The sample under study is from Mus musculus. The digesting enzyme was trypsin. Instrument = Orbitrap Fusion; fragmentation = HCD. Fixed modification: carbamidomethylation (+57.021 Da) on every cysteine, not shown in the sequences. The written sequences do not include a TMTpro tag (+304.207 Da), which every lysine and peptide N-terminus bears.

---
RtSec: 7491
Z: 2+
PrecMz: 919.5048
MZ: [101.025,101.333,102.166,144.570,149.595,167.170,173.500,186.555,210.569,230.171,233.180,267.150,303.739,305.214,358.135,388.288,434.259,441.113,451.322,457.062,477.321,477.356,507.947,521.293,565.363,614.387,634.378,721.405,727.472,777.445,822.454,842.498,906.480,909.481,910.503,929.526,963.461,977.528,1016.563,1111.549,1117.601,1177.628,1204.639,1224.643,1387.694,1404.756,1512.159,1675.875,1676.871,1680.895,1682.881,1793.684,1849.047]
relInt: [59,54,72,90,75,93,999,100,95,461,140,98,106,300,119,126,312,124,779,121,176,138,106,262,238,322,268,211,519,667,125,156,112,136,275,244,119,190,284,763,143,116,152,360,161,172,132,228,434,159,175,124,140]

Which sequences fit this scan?
ESLSTSSDLYK, almost certain

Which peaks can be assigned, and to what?
451.322 = y1 +K, 614.387 = y2 +Y, 727.472 = y3 +L, 842.498 = y4 +D, 929.526 = y5 +S, 1016.563 = y6 +S, 1117.601 = y7 +T, 1204.639 = y8 +S, 1404.756 = y10 +SL, 434.259 = b1 +E, 521.293 = b2 +S, 634.378 = b3 +L, 721.405 = b4 +S, 822.454 = b5 +T, 909.481 = b6 +S, 1111.549 = b8 +SD, 1224.643 = b9 +L, 1387.694 = b10 +Y, 910.503 = parent-H2O++, 305.214 = cleaved tag